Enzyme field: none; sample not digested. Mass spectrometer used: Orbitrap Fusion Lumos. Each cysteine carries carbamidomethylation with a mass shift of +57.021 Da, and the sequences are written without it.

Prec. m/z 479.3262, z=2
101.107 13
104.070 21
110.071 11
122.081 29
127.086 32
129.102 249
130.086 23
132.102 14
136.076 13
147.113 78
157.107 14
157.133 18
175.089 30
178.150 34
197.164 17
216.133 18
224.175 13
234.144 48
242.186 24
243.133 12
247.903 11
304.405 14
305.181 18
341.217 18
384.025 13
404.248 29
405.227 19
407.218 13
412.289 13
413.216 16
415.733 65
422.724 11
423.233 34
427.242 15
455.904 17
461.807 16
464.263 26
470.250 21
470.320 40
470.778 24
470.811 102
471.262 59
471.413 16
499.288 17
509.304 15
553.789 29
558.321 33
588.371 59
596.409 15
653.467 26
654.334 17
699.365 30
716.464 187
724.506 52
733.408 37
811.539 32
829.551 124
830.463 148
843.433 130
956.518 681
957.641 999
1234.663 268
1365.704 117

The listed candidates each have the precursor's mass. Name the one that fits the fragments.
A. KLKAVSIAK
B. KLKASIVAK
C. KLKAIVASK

C, that is, KLKAIVASK.

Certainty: 99%
Marked peaks: 147.113 y1+, 234.144 y2+, 305.181 y3+, 404.248 y4+, 588.371 y6+, 716.464 y7+, 829.551 y8+, 242.186 b2+, 653.467 b6+, 724.506 b7+, 811.539 b8+, 129.102 y1-H2O+, 130.086 y1-NH3+, 216.133 y2-H2O+, 224.175 b2-H2O+, 101.107 a1+, 470.320 precursor-H2O++, 470.811 precursor-NH3++, 957.641 precursor+, 412.289 int. KAIV